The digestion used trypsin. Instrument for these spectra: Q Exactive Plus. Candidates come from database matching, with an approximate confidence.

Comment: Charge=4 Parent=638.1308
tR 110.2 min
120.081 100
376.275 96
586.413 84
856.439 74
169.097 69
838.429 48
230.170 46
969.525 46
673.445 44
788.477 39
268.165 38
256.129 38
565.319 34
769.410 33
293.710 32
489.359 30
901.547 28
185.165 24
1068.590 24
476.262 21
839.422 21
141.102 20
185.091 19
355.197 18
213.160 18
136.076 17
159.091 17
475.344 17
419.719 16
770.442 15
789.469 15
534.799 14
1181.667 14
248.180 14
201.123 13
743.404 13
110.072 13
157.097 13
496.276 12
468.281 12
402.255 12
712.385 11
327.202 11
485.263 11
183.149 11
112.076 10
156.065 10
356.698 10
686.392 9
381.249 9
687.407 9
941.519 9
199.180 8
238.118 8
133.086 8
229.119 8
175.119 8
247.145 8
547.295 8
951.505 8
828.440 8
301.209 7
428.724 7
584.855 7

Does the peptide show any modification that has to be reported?
Yes (a TMT 6/10/11-plex tag on the N-terminus and a TMT 6/10/11-plex tag on K20).

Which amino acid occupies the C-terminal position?
That is lysine (K).

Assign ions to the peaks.
* 120.081 = imm(F)
* 136.076 = imm(Y)
* 141.102 = internal-PA-CO
* 157.097 = internal-SP-CO
* 169.097 = internal-PA
* 185.091 = internal-SP
* 185.165 = internal-IV-CO
* 201.123 = internal-SI
* 213.160 = internal-IV
* 229.119 = internal-ID
* 230.170 = intact tag
* 238.118 = internal-SPA-H2O
* 256.129 = internal-SPA
* 268.165 = internal-PAV
* 293.710 = y3^2
* 301.209 = b1
* 355.197 = internal-SPAV
* 376.275 = y1
* 381.249 = internal-PAVI
* 402.255 = b2
* 489.359 = y2
* 496.276 = internal-PAVID
* 565.319 = b3
* 584.855 = y9^2
* 586.413 = y3
* 673.445 = y4
* 712.385 = b4
* 769.410 = b5
* 788.477 = y5
* 828.440 = a6
* 838.429 = b6-H2O
* 856.439 = b6
* 901.547 = y6
* 951.505 = b7-H2O
* 969.525 = b7
* 1068.590 = b8
* 1181.667 = b9

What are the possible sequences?
[TMT6plex]-ATYFGSIVLLSPAVIDSPLK[TMT6plex] (firm, 99%)

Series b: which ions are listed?
b1, b2, b3, b4, b5, b6, b7, b8 and b9.